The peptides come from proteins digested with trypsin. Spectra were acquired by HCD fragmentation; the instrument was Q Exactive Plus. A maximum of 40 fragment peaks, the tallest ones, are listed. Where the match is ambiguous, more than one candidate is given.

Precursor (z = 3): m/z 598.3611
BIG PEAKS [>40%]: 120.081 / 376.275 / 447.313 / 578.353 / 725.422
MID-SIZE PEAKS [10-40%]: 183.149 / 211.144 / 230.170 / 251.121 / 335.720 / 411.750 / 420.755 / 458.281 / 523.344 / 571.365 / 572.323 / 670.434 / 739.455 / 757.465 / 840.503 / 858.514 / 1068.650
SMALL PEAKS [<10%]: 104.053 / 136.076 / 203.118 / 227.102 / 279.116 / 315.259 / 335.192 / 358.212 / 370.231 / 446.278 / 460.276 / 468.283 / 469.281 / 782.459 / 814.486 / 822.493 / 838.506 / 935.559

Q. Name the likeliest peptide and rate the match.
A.
1. (tmt)-VELVSTPLFMAK(tmt) 0.99

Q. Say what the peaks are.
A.
m/z 104.053: Imm-M
m/z 120.081: Imm-F
m/z 183.149: PL-28 internal
m/z 211.144: PL internal
m/z 230.170: intact tag
m/z 251.121: FM-28 internal
m/z 279.116: FM internal
m/z 358.212: PLF internal
m/z 376.275: y_1
m/z 447.313: y_2
m/z 458.281: b_2
m/z 468.283: y_6^2+
m/z 571.365: b_3
m/z 578.353: y_3
m/z 670.434: b_4
m/z 725.422: y_4
m/z 739.455: b_5-18
m/z 757.465: b_5
m/z 838.506: y_5
m/z 840.503: b_6-18
m/z 858.514: b_6
m/z 935.559: y_6
m/z 1068.650: b_8

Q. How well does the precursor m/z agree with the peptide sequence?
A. Computed m/z 598.3598, giving +2.3 ppm error.

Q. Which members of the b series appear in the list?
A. b2, b3, b4, b5, b6 and b8.